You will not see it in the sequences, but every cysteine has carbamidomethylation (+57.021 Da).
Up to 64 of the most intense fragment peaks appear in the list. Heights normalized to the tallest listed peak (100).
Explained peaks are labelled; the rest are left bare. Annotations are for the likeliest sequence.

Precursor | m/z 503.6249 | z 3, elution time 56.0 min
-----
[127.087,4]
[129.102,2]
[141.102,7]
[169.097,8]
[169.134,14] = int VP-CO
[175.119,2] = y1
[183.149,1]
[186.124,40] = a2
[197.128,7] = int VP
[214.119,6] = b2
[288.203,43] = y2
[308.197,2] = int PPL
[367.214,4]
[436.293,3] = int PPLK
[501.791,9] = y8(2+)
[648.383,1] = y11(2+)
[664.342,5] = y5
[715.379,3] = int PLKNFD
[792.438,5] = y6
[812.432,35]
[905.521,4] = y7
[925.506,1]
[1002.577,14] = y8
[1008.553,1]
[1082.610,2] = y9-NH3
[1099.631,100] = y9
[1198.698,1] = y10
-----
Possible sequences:
  NVPVPPLKNFDIR 99%
Elemental formula: C70H113N19O18 | Calculated mass: 1507.8511 Da | Mass error: +1.2 ppm | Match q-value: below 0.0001 | Taxon: Sordaria macrospora | Measured neutral mass: 1507.853 Da | Stretches of unproven order: N1-V2, N9-D11

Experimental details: The sample is from Sordaria macrospora. Sample conditions: strain: R19027 (wild type); genotype: wild type; genome: PRJNA391581; material: mycelium; time: 7 days; medium: BMM liquid medium; method: trypsin digestion, pH 8. Enzyme: trypsin.